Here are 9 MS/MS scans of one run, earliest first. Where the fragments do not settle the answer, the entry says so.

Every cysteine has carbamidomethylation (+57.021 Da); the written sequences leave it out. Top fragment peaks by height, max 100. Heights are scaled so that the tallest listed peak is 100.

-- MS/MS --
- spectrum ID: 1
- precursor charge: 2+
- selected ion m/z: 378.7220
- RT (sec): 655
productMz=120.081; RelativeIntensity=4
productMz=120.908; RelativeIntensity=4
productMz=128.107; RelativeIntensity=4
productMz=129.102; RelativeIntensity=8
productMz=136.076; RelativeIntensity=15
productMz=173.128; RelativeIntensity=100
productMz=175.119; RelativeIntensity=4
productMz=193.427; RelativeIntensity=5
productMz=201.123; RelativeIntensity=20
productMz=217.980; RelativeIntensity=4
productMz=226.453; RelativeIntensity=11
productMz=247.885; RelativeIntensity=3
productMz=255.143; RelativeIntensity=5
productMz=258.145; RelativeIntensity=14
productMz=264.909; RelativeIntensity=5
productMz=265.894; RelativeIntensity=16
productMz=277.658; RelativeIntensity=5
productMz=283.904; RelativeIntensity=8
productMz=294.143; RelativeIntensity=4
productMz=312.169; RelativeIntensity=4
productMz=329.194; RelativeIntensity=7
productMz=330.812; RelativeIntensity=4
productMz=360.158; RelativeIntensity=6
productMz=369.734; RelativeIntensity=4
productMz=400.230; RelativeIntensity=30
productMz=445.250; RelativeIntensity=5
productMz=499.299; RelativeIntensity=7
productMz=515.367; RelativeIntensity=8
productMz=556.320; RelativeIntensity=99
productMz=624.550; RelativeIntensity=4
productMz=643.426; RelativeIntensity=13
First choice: SLGVAGPR
Assignment confidence: 0.99
Fragment ions: 175.119 is y1, 329.194 is y3, 400.230 is y4, 499.299 is y5, 556.320 is y6, 201.123 is b2, 258.145 is b3, 255.143 is y2-NH3, 312.169 is y3-NH3, 173.128 is a2

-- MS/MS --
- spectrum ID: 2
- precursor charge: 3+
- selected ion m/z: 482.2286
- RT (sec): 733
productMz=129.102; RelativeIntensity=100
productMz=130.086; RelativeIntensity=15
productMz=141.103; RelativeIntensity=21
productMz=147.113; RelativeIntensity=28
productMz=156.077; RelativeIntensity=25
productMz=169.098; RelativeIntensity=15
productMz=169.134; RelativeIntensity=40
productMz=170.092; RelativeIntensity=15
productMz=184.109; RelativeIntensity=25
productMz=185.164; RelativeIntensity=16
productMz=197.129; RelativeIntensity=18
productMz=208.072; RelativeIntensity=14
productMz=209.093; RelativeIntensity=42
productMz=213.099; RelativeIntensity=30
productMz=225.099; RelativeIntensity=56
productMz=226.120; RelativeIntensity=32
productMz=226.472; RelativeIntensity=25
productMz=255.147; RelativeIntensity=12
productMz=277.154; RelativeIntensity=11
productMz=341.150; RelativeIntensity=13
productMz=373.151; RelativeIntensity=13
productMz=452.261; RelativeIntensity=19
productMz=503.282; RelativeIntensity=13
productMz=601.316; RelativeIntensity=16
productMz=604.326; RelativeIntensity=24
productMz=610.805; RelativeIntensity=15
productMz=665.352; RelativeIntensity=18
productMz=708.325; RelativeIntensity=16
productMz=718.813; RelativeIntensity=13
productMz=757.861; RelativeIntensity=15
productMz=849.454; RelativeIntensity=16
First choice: SHPGGGDHVFIQGH
Assignment confidence: 0.90
Fragment ions: 156.077 is y1, 213.099 is y2, 341.150 is y3, 601.316 is y5, 610.805 is y12 2+, 225.099 is b2, 373.151 is b8 2+

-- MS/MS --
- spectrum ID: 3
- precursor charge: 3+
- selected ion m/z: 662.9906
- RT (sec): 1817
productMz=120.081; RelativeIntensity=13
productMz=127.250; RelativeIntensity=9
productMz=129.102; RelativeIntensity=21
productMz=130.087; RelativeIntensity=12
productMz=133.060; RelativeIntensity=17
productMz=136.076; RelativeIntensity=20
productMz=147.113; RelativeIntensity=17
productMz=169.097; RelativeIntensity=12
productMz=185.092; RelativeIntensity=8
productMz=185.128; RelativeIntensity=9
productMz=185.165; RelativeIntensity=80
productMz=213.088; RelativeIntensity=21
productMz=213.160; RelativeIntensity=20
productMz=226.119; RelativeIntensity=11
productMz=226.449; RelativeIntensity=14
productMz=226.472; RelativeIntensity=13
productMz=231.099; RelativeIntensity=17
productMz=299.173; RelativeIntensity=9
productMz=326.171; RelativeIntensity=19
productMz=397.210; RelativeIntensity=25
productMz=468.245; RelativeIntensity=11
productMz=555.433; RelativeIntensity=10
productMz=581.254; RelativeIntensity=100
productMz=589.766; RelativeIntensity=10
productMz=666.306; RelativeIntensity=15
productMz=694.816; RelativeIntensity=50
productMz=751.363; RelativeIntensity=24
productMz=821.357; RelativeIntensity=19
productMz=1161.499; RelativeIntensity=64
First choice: ETIAALGGLPGADHGEHEGR
Assignment confidence: 0.90
Fragment ions: 821.357 is y7, 1161.499 is y11, 581.254 is y11 2+, 666.306 is y13 2+, 694.816 is y14 2+, 751.363 is y15 2+, 231.099 is b2, 213.088 is b2-H2O, 326.171 is b3-H2O, 397.210 is b4-H2O, 468.245 is b5-H2O, 185.128 is internal-IA, 226.119 is internal-PGA, 299.173 is internal-ALGG

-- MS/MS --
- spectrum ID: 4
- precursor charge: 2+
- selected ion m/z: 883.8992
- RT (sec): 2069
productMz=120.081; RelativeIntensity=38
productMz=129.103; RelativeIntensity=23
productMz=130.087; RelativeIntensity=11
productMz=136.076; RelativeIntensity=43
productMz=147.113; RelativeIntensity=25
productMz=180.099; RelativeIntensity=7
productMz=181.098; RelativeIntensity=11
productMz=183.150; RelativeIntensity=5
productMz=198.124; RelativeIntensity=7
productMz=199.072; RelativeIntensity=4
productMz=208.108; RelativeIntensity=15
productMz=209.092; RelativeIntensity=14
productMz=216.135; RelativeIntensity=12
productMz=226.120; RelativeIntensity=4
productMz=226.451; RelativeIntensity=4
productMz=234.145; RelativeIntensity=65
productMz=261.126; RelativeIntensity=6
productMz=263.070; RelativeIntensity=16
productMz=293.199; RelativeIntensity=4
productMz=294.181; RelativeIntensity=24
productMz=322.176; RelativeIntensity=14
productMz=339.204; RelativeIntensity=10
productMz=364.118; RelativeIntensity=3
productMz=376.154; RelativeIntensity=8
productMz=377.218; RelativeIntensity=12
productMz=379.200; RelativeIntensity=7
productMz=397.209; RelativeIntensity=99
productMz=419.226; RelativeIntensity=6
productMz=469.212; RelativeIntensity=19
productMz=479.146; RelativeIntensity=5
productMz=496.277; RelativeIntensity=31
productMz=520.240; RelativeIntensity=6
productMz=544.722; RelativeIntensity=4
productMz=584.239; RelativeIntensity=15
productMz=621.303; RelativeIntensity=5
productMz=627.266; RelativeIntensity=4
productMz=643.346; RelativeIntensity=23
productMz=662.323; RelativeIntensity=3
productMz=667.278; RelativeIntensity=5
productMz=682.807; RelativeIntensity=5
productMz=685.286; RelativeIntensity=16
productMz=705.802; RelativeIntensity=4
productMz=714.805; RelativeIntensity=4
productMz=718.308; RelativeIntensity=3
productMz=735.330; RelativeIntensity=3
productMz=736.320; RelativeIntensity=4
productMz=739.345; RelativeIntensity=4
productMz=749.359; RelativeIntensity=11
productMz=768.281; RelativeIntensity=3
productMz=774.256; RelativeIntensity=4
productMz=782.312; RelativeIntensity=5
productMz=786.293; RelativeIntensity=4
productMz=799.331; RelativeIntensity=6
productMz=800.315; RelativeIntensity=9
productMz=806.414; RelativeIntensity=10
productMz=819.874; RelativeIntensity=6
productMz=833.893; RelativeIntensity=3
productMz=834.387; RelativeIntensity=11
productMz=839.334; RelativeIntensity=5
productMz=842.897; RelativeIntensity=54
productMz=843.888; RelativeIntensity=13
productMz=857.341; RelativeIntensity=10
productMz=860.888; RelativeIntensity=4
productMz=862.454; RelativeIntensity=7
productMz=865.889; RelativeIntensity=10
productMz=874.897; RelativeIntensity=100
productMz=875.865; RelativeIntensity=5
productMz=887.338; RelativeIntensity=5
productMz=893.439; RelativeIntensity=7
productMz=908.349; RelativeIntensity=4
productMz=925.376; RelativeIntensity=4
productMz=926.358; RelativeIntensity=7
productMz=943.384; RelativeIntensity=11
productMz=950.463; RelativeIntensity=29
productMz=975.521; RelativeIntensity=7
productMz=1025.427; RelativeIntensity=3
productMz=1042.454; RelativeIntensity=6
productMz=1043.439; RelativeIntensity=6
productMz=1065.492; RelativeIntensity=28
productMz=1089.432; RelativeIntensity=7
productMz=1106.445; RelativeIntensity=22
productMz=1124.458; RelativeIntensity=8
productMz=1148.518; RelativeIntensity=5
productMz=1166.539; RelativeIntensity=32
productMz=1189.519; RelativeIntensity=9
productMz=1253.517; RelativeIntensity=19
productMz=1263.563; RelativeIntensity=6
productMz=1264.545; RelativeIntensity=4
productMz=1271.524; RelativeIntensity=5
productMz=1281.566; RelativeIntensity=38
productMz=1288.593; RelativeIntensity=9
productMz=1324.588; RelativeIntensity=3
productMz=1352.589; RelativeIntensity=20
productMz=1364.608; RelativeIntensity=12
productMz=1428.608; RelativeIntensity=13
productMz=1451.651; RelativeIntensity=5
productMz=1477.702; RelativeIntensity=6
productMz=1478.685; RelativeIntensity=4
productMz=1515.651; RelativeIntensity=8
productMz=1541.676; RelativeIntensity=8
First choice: QPIM(ox)DTDGSYFVYSK
Assignment confidence: 0.99
Fragment ions: 147.113 is y1, 234.145 is y2, 397.209 is y3, 496.277 is y4, 643.346 is y5, 806.414 is y6, 893.439 is y7, 950.463 is y8, 1065.492 is y9, 1166.539 is y10, 1281.566 is y11, 1428.608 is y12, 714.805 is y12 2+, 1541.676 is y13, 819.874 is y14 2+, 226.120 is b2, 339.204 is b3, 1124.458 is b10, 1271.524 is b11, 129.103 is y1-H2O, 130.087 is y1-NH3, 216.135 is y2-H2O, 379.200 is y3-H2O, 1148.518 is y10-H2O, 1263.563 is y11-H2O, 1264.545 is y11-NH3, 1364.608 is y12-CH4SO, 682.807 is y12-CH4SO 2+, 705.802 is y12-H2O 2+, 208.108 is b2-H2O, 209.092 is b2-NH3, 322.176 is b3-NH3, 469.212 is b4-NH3, 584.239 is b5-NH3, 685.286 is b6-NH3, 799.331 is b7-H2O, 800.315 is b7-NH3, 857.341 is b8-NH3, 943.384 is b9-H2O, 1106.445 is b10-H2O, 1253.517 is b11-H2O, 1352.589 is b12-H2O, 1515.651 is b13-H2O, 198.124 is a2, 874.897 is parent-H2O 2+, 261.126 is internal-IM(ox), 263.070 is internal-M(ox)D, 364.118 is internal-M(ox)DT, 376.154 is internal-IM(ox)D, 479.146 is internal-M(ox)DTD, 120.081 is imm(F), 136.076 is imm(Y)

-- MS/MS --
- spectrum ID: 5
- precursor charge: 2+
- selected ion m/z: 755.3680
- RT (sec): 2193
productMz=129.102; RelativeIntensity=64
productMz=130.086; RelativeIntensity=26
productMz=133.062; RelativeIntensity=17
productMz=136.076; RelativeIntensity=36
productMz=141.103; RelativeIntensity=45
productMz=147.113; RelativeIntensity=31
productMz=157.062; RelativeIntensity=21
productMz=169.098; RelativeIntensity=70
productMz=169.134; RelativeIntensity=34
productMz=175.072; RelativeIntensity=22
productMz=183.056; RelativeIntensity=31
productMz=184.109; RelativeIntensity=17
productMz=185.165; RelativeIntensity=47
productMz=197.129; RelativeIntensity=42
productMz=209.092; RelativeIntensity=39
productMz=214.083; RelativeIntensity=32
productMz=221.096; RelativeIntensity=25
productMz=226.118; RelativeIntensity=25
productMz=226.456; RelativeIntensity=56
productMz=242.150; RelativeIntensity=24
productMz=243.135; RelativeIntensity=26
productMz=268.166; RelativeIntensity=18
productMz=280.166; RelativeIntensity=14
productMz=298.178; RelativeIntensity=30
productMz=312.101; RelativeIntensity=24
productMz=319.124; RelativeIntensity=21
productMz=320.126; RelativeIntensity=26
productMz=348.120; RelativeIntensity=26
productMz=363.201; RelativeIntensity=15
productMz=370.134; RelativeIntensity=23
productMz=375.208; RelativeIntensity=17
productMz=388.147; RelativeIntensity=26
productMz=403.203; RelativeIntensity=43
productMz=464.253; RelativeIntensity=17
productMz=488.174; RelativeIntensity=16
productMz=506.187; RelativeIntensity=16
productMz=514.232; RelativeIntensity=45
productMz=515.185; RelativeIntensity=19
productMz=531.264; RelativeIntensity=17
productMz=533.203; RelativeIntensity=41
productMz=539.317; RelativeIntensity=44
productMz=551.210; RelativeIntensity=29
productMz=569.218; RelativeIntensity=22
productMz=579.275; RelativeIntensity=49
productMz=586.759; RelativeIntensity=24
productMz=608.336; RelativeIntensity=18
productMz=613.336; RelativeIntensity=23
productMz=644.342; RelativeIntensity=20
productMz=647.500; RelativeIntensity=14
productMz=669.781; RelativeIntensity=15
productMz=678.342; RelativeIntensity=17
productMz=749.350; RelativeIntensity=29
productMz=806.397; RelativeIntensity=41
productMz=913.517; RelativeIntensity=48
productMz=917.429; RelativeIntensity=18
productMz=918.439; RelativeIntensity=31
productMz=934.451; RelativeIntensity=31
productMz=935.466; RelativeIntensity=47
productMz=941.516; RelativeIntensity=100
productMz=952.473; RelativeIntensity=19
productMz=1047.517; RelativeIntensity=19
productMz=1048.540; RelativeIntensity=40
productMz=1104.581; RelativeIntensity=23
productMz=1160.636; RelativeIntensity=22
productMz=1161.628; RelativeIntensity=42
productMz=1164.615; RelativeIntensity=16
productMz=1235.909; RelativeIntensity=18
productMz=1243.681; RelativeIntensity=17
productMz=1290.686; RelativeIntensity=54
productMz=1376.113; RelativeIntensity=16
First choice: SSGSSYPSLLQ(-nh3)CLK
Assignment confidence: 0.45
Fragment ions: 147.113 is y1, 531.264 is y4, 644.342 is y5, 941.516 is y8, 1104.581 is y9, 175.072 is b2, 319.124 is b4, 569.218 is b6, 129.102 is y1-H2O, 130.086 is y1-NH3, 403.203 is y3-NH3, 514.232 is y4-NH3, 157.062 is b2-H2O, 214.083 is b3-H2O, 388.147 is b5-H2O, 551.210 is b6-H2O, 280.166 is internal-PSL-H2O, 298.178 is internal-PSL, 136.076 is imm(Y)

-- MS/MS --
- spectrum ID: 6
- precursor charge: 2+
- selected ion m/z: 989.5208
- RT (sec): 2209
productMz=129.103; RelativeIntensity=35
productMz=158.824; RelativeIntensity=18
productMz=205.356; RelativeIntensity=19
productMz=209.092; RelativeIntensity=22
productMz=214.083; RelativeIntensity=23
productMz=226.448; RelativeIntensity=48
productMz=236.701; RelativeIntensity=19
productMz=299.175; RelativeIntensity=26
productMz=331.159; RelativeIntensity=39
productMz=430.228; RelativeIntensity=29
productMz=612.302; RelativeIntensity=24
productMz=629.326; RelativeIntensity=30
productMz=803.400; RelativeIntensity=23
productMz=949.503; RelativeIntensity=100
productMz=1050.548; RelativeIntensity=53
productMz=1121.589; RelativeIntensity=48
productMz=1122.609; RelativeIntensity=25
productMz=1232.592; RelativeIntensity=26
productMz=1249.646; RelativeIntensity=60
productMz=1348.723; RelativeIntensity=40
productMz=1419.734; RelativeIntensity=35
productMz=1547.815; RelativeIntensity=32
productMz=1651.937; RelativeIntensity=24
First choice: SSGVVQAVQATPGSIGYVEK isolated at M+1
Assignment confidence: 0.90
Fragment ions: 949.503 is y9, 1050.548 is y10, 1121.589 is y11, 1249.646 is y12, 1348.723 is y13, 1419.734 is y14, 1547.815 is y15, 331.159 is b4, 430.228 is b5, 629.326 is b7, 129.103 is y1-H2O, 214.083 is b3-H2O, 612.302 is b7-NH3, 299.175 is internal-VQA

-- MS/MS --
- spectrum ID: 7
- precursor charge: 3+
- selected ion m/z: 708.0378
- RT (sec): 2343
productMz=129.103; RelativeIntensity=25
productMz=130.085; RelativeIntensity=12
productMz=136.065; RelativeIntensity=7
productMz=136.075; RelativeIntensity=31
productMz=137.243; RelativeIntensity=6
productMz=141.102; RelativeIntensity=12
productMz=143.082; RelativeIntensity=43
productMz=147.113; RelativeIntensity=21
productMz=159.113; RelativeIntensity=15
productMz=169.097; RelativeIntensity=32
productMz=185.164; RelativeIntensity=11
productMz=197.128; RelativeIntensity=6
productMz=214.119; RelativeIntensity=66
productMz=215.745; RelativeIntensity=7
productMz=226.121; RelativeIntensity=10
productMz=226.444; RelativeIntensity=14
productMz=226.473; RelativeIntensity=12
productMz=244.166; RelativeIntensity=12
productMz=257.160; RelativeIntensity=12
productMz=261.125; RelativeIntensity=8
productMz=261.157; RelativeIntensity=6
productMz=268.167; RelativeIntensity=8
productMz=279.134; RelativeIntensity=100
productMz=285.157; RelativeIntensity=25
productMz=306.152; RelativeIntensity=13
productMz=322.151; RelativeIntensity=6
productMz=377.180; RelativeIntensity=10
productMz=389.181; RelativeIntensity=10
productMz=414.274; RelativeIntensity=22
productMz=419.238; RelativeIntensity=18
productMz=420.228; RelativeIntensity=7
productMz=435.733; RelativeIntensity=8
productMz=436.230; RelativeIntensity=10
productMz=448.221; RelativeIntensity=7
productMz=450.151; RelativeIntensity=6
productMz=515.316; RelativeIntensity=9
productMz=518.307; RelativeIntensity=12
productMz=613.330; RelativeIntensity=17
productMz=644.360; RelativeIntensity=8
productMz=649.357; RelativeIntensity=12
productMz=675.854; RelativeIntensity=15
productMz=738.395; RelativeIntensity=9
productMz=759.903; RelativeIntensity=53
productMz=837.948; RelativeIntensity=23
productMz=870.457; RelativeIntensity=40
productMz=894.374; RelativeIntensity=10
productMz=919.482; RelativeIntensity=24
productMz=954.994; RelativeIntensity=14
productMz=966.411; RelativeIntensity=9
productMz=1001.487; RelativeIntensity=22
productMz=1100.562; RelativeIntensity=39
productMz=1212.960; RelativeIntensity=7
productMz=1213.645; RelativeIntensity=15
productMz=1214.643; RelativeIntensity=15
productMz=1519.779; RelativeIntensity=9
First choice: AAAAYGVPAHIVMPEETPAVK
Assignment confidence: 0.99
Fragment ions: 147.113 is y1, 159.113 is y3 2+, 414.274 is y4, 515.316 is y5, 644.360 is y6, 870.457 is y8, 435.733 is y8 2+, 1001.487 is y9, 1100.562 is y10, 1213.645 is y11, 675.854 is y12 2+, 759.903 is y14 2+, 837.948 is y16 2+, 919.482 is y17 2+, 954.994 is y18 2+, 143.082 is b2, 214.119 is b3, 285.157 is b4, 448.221 is b5, 129.103 is y1-H2O, 130.085 is y1-NH3, 257.160 is a4, 141.102 is internal-PA-CO, 169.097 is internal-PA, 197.128 is internal-VP, 268.167 is internal-VPA, 377.180 is internal-AAAY, 419.238 is internal-PAHI, 518.307 is internal-PAHIV, 136.075 is imm(Y), 1214.643 is y11 isotope

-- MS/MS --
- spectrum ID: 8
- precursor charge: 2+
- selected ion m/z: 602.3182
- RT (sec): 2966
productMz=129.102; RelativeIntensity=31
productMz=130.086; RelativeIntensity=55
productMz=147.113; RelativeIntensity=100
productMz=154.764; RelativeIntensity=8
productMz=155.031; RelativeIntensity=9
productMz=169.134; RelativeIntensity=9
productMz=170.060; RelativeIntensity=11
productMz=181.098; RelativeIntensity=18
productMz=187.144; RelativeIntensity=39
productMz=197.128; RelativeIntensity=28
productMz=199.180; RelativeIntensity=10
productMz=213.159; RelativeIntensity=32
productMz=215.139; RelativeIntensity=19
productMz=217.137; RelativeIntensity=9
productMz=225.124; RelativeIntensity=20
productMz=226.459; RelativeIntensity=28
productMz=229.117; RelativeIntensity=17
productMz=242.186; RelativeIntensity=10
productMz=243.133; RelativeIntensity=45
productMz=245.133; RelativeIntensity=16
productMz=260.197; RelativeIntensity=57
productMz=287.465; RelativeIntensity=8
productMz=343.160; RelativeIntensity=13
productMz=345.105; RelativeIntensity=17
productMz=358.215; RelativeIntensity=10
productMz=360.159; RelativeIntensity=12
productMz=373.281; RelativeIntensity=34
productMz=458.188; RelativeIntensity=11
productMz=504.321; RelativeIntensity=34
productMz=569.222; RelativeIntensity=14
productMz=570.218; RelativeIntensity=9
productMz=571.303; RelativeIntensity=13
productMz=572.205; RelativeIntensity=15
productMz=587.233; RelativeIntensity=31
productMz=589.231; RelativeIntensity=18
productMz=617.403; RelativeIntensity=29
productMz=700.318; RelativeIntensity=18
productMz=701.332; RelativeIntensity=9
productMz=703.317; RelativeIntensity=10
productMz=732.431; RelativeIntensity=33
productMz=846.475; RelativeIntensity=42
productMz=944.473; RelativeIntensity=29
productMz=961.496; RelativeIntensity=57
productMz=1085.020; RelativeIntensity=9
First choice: (fo)-TLDNDIMLIK
Assignment confidence: 0.85
Fragment ions: 147.113 is y1, 260.197 is y2, 373.281 is y3, 504.321 is y4, 617.403 is y5, 732.431 is y6, 846.475 is y7, 961.496 is y8, 243.133 is b2, 587.233 is b5, 700.318 is b6, 129.102 is y1-H2O, 130.086 is y1-NH3, 242.186 is y2-H2O, 944.473 is y8-NH3, 225.124 is b2-H2O, 569.222 is b5-H2O, 215.139 is a2, 217.137 is internal-IM-CO, 229.117 is internal-LD, 245.133 is internal-IM, 343.160 is internal-LDN, 345.105 is internal-DND, 358.215 is internal-IML, 360.159 is internal-DIM, 458.188 is internal-LDND

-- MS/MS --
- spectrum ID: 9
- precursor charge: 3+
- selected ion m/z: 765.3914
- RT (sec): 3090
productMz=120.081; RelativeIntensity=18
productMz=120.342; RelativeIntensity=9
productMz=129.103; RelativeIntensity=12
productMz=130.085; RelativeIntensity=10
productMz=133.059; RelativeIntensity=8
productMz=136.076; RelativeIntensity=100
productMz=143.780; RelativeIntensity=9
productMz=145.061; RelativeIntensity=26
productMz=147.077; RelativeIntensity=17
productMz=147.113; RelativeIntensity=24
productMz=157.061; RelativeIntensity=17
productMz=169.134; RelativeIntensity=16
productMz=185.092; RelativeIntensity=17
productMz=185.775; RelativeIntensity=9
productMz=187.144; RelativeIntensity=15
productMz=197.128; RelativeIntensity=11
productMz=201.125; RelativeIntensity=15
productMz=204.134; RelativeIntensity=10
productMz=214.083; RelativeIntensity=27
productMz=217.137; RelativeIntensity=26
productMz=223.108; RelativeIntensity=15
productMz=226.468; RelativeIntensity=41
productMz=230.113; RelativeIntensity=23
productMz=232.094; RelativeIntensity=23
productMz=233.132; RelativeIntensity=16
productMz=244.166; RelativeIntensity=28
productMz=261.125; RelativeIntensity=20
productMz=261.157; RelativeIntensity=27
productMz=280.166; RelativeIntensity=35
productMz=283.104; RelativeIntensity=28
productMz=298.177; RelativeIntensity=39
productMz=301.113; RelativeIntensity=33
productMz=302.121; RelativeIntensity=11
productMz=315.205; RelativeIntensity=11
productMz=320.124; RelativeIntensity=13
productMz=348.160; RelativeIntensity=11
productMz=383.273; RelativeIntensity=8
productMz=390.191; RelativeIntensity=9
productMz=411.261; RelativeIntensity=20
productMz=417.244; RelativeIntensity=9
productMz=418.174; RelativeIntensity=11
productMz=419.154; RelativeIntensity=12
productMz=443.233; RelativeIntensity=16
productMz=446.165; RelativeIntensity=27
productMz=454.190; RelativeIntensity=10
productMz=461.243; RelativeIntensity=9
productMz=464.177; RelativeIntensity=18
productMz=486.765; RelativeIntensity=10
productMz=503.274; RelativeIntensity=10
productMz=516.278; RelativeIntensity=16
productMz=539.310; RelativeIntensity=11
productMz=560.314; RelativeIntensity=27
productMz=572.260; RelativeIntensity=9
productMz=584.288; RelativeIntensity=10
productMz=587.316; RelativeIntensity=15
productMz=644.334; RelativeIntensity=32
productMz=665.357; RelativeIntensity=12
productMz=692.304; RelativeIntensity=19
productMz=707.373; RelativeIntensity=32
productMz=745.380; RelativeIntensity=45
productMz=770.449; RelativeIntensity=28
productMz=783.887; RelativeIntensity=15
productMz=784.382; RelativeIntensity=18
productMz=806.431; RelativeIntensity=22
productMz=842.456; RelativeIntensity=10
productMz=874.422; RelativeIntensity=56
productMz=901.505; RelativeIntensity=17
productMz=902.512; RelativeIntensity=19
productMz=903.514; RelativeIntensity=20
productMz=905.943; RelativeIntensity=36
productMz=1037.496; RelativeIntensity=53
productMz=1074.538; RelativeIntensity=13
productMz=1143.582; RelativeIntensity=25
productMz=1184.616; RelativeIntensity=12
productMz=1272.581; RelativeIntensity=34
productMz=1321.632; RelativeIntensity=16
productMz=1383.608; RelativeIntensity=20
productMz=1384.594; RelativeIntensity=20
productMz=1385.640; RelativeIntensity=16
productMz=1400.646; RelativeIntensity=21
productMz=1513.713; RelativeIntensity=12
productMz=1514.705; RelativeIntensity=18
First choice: M(ox)LSIVPLMAGGGLYETGAGGSAPK isolated at M+1
Assignment confidence: 0.99
Fragment ions: 147.113 is y1, 244.166 is y2, 315.205 is y3, 516.278 is y6, 587.316 is y7, 644.334 is y8, 745.380 is y9, 874.422 is y10, 1037.496 is y11, 1321.632 is y15, 261.125 is b2, 348.160 is b3, 461.243 is b4, 560.314 is b5, 770.449 is b7, 901.505 is b8, 1143.582 is b12, 129.103 is y1-H2O, 130.085 is y1-NH3, 298.177 is y3-NH3, 197.128 is b2-CH4SO, 443.233 is b4-H2O, 233.132 is a2, 230.113 is internal-TGA, 136.076 is imm(Y), 902.512 is b8 isotope, 903.514 is b8 2nd isotope

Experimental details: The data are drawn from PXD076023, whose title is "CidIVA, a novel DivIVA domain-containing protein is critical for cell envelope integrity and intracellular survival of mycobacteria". The study examines the function of DivIVA-domain proteins of Mycobacterium smegmatis, here the interaction partners of Msm5083 in lipid biogenesis. Anti-FLAG immunoprecipitates from a strain expressing 3XFLAG-tagged Msm5083 and from a control strain carrying the empty 3XFLAG vector, both grown 12 h, were compared in four biological replicates each. Digest: trypsin. MS instrument: orbitrap | fragmentation: HCD.